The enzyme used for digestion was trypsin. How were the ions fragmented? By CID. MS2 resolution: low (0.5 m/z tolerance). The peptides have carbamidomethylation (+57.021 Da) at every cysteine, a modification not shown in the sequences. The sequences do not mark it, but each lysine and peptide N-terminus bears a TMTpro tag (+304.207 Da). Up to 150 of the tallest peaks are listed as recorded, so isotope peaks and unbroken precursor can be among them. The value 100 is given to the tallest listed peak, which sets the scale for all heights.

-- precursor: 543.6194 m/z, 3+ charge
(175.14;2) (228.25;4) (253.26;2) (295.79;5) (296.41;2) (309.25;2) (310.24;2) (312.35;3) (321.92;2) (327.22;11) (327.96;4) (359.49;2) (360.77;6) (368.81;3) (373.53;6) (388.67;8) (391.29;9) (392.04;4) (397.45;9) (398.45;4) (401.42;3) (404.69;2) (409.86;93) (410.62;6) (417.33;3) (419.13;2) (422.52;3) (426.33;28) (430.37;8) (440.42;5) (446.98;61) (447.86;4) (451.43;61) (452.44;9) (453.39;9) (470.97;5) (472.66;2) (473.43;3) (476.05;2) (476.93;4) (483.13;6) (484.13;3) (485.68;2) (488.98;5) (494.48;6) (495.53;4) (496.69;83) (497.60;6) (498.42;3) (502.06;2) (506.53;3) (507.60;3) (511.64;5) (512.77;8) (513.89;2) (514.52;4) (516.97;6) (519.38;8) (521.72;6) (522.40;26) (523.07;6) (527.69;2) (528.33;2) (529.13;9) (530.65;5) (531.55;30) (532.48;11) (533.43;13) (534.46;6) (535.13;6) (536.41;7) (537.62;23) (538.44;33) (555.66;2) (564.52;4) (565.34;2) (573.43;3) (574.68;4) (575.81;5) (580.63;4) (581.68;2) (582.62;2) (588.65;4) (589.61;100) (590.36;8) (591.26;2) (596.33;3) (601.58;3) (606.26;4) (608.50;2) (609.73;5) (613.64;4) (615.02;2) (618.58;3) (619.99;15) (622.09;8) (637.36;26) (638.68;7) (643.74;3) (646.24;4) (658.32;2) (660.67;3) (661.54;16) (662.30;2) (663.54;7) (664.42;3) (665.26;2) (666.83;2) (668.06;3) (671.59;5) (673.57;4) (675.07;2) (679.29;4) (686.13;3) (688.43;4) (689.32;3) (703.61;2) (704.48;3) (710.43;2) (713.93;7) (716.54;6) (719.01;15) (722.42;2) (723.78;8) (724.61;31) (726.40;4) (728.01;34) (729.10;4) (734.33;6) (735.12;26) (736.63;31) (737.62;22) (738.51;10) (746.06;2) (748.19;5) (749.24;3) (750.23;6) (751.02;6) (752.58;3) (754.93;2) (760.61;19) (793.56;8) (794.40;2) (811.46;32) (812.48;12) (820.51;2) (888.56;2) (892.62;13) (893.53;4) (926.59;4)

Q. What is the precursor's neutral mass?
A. 1627.836 Da, which is the difference m/z − 1.00728 multiplied by 3.

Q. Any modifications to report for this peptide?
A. No modification to report.

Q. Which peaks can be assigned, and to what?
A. b4++ 409.86, b9++ 728.01, y4+ 538.44, y6+ 811.46, y5+ 724.61, b9-H2O++ 719.01, b7++ 619.99, y6+ M+1 812.48, y6-H2O++ 397.45, y3+ 391.29, b2+ 590.36, y7+ 926.59, b3+ 703.61, b2+ M+1 591.26

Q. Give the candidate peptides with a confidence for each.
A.
#1 REIDSWFSER	confident, 99%

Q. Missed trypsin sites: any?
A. 1, namely after R1.